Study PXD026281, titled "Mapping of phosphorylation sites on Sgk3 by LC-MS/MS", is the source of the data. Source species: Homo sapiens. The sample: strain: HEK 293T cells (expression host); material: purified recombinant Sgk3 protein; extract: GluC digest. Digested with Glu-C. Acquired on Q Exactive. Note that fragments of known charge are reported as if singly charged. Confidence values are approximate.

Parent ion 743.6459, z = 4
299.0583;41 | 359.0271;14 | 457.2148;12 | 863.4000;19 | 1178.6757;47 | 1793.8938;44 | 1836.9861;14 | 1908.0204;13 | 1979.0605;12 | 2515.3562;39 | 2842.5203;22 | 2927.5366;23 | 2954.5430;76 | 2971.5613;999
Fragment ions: 1178.68 y10; 2515.36 y23; 457.21 b4; 863.40 b8; 1793.89 b17; 1836.99 y16-NH3; 1908.02 y17-NH3; 1979.06 y18-NH3; 2971.56 precursor
ID: RANDTTFGLAAGVFTRDIQRAHRVVAE - about even, 60%
Measured neutral mass: 2970.554 Da